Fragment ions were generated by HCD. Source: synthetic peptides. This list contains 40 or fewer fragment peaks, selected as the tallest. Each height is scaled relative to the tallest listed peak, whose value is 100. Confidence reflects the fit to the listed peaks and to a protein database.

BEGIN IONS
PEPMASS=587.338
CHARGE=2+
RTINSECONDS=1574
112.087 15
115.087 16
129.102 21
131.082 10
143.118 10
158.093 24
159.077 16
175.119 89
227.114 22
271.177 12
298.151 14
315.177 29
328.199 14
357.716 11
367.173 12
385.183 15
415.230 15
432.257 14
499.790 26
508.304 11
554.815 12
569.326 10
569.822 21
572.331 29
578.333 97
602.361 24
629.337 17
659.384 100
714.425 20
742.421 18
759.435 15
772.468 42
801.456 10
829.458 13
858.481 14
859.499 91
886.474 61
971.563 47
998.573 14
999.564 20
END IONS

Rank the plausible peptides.
1. ASRSLGGLSGIR (prob. 99%)

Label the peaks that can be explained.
{"y7": 659.384, "p-18^2+": 578.333, "y9": 859.499, "y1": 175.119, "b10": 886.474, "a11": 971.563, "y8": 772.468, "b3": 315.177, "y10-17^2+": 499.790, "y6": 602.361, "y1-17": 158.093, "b11": 999.564, "a8": 714.425, "b8": 742.421, "b7": 629.337, "b2": 159.077, "imm. R-17": 112.087, "b9^2+": 415.230, "b4-17": 385.183, "y4": 432.257, "y10-17": 998.573, "b3-17": 298.151, "y3-17": 328.199, "a10": 858.481, "b9": 829.458, "y2-17": 271.177, "y10^2+": 508.304, "a9": 801.456, "a2": 131.082}